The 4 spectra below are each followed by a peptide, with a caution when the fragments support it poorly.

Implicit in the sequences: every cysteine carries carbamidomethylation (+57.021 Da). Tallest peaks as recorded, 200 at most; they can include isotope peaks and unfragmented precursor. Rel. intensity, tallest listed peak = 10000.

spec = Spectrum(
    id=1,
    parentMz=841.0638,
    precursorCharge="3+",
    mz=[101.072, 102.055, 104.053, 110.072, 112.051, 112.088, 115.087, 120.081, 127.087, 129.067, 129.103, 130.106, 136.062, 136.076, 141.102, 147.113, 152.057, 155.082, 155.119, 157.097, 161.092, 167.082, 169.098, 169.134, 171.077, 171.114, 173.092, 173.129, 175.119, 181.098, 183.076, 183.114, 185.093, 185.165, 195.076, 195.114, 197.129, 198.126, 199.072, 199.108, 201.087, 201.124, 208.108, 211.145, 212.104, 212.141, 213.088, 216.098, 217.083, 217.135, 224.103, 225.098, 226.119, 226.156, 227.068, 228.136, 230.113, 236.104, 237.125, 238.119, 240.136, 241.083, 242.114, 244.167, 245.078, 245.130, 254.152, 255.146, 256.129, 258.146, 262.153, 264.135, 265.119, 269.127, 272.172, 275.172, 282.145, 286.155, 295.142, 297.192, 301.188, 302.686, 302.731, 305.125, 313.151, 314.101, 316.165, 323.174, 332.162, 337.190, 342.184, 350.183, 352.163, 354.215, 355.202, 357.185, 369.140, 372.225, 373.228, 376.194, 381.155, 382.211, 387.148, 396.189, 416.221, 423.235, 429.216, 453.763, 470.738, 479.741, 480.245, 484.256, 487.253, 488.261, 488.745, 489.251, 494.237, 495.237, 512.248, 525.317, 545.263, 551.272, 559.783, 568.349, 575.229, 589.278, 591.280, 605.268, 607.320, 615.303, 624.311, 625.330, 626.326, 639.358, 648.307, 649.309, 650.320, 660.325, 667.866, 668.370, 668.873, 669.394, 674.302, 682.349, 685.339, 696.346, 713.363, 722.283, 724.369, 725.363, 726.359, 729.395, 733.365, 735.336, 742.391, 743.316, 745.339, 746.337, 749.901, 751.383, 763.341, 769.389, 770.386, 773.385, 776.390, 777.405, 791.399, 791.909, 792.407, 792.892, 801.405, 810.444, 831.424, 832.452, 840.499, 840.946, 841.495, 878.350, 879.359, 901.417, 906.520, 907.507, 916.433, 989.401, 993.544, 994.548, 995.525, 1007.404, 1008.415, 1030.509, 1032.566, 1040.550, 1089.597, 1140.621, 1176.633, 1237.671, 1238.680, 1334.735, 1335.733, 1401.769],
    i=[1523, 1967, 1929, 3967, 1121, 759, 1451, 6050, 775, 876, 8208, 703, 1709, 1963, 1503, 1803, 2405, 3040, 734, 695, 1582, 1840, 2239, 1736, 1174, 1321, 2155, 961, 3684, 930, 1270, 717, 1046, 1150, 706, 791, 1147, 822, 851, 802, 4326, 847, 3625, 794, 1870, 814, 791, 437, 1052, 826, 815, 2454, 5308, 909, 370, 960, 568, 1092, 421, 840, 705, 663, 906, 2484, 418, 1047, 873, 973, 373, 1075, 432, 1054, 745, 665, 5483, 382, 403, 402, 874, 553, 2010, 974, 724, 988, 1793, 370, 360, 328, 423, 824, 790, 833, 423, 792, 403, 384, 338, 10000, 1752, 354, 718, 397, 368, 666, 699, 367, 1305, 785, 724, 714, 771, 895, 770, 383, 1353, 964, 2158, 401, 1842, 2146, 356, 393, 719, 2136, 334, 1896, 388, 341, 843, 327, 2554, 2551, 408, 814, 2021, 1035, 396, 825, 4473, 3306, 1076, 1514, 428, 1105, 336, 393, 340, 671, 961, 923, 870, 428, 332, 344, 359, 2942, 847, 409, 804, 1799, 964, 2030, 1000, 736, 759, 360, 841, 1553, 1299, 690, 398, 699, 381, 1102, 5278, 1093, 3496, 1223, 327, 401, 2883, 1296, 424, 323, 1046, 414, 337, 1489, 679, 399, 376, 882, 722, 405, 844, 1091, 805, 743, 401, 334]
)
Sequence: TS(+79.97)AATMSSNPGTPPFSPGLNPGVPR selected as M+1 (about even); T(+79.97)SAATMSSNPGTPPFSPGLNPGVPR selected as M+1 (less likely); TSAAT(+79.97)MSSNPGTPPFSPGLNPGVPR selected as M+1 (less likely); TSAATMSSNPGT(+79.97)PPFSPGLNPGVPR selected as M+1 (less likely)
The peaks do not settle the modification site.
Fragment ions, taking the likeliest candidate:
104.053,immonium M
112.088,immonium R-NH3
120.081,immonium F
171.077,b(2)-H3PO4
175.119,y(1)
242.114,b(3)-H3PO4
255.146,y(2)-NH3
272.172,y(2)
313.151,b(4)-H3PO4
354.215,y(3)-NH3
453.763,y(9) 2+
525.317,y(5)
639.358,y(6)
667.866,y(13) 2+
668.370,y(13) 2+ isotope
668.873,y(13) 2+ 2nd isotope
906.520,y(9)
993.544,y(10)
994.548,y(10) isotope
1140.621,y(11)
1237.671,y(12)
1238.680,y(12) isotope
1334.735,y(13)
1335.733,y(13) isotope
Likely co-fragmented peptide: HSSSIIGSS(+79.97)SPPQSGSIYTPVPQK (3+, m/z 841.07): y(1) 147.113, b(2) 225.098, y(2) 275.172, y(3) 372.225, b(5) 512.248, y(5) 568.349, b(6) 625.330, y(6) 669.394, b(7) 682.349, b(8) 769.389, y(7) 832.452, y(10) 1089.597, y(11) 1176.633

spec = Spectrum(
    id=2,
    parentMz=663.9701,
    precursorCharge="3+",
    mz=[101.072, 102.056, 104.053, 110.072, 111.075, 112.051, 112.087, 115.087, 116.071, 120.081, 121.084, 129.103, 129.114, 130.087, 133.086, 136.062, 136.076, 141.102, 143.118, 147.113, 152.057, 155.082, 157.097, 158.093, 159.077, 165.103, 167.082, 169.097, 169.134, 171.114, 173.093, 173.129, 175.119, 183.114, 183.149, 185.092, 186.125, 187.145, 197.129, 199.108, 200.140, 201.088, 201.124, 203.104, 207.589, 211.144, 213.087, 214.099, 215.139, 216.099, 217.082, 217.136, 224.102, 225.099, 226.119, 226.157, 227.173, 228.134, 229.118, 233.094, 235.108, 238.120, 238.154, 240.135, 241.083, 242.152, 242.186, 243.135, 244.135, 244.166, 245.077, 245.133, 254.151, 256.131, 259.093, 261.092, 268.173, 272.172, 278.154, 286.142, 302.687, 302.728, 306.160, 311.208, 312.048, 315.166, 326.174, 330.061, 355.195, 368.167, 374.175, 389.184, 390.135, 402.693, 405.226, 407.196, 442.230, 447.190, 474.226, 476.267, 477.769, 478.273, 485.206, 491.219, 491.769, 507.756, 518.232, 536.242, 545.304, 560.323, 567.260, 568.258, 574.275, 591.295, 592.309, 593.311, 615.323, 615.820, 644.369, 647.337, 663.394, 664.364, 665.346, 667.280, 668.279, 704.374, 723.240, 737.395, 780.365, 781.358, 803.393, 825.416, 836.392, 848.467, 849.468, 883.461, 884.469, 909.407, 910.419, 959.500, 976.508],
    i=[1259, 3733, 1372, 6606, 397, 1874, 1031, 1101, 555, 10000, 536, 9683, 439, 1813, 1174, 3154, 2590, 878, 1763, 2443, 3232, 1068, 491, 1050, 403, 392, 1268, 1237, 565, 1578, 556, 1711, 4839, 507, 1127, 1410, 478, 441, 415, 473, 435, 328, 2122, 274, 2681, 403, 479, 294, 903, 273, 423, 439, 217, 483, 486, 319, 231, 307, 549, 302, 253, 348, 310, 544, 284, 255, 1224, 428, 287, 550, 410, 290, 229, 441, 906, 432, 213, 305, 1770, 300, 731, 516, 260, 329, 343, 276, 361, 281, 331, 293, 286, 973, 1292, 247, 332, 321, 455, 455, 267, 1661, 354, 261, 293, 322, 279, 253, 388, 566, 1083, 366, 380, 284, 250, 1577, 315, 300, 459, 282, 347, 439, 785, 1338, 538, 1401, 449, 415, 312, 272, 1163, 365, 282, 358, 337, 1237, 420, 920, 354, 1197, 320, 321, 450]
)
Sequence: KLS(+79.97)KADEEVELMEEMK selected as M+1 (almost certain)
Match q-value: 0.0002
Protein: PX domain-containing protein (NCU04585, Q1K654)
Protein's organism: Neurospora crassa
Fragment ions:
102.056,immonium E
104.053,immonium M
129.103,y(1)-H2O
130.087,y(1)-NH3
147.113,y(1)
242.186,b(2)
278.154,y(2)
311.208,b(3)-H3PO4
389.184,y(3)-H2O
407.196,y(3)
442.230,b(8)-H3PO4 2+
491.219,b(8) 2+
491.769,b(9)-H3PO4 2+
518.232,y(4)-H2O
536.242,y(4)
591.295,b(5)-NH3
667.280,y(5)
668.279,y(5) isotope
780.365,y(6)
883.461,b(8)-H3PO4
884.469,b(8)-H3PO4 isotope
909.407,y(7)

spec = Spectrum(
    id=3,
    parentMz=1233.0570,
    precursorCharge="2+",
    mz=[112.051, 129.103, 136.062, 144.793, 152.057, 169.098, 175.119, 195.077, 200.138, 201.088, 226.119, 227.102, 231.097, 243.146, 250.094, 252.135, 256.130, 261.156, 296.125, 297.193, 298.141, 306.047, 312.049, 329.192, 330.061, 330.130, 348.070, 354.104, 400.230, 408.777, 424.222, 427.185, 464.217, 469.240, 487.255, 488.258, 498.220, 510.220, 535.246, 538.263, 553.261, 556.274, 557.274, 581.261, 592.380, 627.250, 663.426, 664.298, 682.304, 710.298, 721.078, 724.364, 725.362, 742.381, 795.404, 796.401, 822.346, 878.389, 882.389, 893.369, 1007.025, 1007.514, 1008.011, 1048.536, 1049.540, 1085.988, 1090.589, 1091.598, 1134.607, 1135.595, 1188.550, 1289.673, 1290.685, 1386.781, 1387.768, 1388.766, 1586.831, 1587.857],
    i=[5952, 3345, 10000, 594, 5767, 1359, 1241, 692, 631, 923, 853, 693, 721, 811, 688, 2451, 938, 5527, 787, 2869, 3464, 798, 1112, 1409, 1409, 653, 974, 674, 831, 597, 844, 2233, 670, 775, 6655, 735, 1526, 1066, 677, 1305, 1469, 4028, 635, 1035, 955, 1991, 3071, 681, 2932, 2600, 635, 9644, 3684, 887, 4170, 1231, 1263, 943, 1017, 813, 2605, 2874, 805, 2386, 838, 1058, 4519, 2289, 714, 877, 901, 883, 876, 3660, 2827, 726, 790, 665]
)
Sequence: TAT(+79.97)PAEEAEPAKPVVAPAS(+79.97)PENK selected as M+1 (more likely than not); T(+79.97)ATPAEEAEPAKPVVAPAS(+79.97)PENK selected as M+1 (less likely)
The peaks do not settle the modification site.
Protein: HMG box domain-containing protein (NCU03126, Q7SFW9)
Protein's organism: Neurospora crassa
Fragment ions, taking the likeliest candidate:
129.103,y(1)-H2O
243.146,y(2)-H2O
256.130,b(3)-H3PO4
261.156,y(2)
297.193,int(PAK)
298.141,int(PAE)
330.130,int(AEE)
354.104,b(3)
424.222,b(5)-H3PO4
469.240,y(4)-H2O
487.255,y(4)
488.258,y(4) isotope
498.220,int(PAEEA)
553.261,b(6)-H3PO4
556.274,y(5)-H3PO4
557.274,y(5)-H3PO4 isotope
592.380,int(PAKPVV)
682.304,b(7)-H3PO4
724.364,y(7)-H3PO4
725.362,y(7)-H3PO4 isotope
795.404,y(8)-H3PO4
796.401,y(8)-H3PO4 isotope
822.346,y(7)
882.389,b(9)-H3PO4
893.369,y(8)
1007.025,y(20)-H3PO4 2+
1090.589,y(11)-H3PO4
1091.598,y(11)-H3PO4 isotope
1188.550,y(11)
1386.781,y(14)-H3PO4
1586.831,y(16)-H3PO4

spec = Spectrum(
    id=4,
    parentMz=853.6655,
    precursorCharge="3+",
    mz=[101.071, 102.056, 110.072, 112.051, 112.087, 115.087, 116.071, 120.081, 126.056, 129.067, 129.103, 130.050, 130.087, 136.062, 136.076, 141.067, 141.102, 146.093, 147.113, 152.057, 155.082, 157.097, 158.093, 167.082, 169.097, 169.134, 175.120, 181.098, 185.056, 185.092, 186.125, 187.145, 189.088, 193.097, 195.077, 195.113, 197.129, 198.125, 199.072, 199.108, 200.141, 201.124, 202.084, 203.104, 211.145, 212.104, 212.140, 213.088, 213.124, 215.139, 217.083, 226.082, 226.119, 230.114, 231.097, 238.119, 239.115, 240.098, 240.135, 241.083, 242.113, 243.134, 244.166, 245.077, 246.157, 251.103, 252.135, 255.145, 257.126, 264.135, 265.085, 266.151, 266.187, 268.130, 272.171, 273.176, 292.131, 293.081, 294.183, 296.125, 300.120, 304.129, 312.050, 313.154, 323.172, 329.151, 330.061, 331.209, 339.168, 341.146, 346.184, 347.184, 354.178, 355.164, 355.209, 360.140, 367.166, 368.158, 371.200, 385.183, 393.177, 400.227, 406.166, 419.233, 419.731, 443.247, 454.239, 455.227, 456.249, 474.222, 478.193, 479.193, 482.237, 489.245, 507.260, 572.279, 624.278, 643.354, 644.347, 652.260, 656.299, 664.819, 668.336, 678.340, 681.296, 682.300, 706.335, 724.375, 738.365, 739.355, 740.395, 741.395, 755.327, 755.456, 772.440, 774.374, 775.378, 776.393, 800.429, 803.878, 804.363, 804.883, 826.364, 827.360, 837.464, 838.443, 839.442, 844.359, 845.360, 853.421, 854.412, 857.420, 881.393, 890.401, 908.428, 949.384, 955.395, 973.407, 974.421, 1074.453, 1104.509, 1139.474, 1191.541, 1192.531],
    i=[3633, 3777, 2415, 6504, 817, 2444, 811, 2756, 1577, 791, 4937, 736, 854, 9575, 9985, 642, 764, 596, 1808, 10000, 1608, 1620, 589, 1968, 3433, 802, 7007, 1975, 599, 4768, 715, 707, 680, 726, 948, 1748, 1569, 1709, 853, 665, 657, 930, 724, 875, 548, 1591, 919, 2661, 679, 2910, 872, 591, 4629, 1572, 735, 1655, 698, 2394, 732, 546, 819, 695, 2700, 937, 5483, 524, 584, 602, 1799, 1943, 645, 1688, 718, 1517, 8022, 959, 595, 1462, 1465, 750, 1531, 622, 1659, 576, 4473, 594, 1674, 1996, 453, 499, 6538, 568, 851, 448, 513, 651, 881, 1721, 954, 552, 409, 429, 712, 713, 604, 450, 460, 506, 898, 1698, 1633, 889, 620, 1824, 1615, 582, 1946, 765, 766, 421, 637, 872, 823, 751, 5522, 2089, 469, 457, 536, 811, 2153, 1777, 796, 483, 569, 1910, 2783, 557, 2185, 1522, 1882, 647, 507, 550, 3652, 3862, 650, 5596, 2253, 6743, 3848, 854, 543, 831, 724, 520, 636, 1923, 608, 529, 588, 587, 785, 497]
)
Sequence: SSGYT(+79.97)PDGGYSETTTEYGYDGNR selected as M+2 (about even); S(+79.97)SGYTPDGGYSETTTEYGYDGNR selected as M+2 (less likely); SSGYTPDGGYSET(+79.97)TTEYGYDGNR selected as M+2 (less likely); SSGYTPDGGYSETT(+79.97)TEYGYDGNR selected as M+2 (less likely)
The peaks do not settle the modification site.
Fragment ions, taking the likeliest candidate:
102.056,immonium E
112.087,immonium R-NH3
136.076,immonium Y
158.093,y(1)-NH3
175.120,y(1)
304.129,y(5)-NH3 2+
346.184,y(3)
347.184,y(3) isotope
478.193,b(5)-H3PO4
479.193,b(5)-H3PO4 isotope
624.278,y(5)
681.296,y(6)
682.300,y(6) isotope
826.364,y(7)-H2O
827.360,y(7)-H2O isotope
844.359,y(7)
845.360,y(7) isotope
955.395,y(8)-H2O
973.407,y(8)
1074.453,y(9)

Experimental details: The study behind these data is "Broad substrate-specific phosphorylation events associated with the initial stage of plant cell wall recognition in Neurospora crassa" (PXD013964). The sample was prepared from Neurospora crassa. Proteolysis was carried out with trypsin. The experiment used Q Exactive as its mass spectrometer.